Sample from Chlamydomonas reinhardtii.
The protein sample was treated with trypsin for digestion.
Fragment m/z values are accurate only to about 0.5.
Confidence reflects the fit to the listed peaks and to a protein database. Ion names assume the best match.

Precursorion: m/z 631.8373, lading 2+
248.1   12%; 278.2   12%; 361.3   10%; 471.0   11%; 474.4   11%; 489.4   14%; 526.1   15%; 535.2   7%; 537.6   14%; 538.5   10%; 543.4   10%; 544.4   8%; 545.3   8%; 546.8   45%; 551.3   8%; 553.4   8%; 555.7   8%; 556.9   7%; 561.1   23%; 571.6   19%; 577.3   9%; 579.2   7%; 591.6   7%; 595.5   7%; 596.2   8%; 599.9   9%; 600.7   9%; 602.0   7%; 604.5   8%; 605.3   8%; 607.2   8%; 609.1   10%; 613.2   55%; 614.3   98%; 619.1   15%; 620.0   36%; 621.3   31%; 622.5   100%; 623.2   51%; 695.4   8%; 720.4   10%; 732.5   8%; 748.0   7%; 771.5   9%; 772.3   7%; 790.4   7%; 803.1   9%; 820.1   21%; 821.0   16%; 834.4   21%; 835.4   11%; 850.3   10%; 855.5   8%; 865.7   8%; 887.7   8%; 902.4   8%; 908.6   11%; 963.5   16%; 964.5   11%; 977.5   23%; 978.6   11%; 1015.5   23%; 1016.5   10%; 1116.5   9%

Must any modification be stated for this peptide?
Yes, the following: oxidation on M7.

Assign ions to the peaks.
y2 248.1, y3 361.3, y4 474.4, b5-NH3 526.1, b5 543.4, y9++ 546.8, y5-NH3 604.5, y5 621.3, parent-H2O++ 622.5, y6 720.4, y7 834.4, y7 iso1 835.4, b8 902.4, y8 963.5, y8 iso1 964.5, b9 1015.5, b9 iso1 1016.5, b10 1116.5

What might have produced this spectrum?
GLEENVM(+15.99)LLTK (99%)

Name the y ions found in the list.
y2, y3, y4, y5, y6, y7, y8 and y9.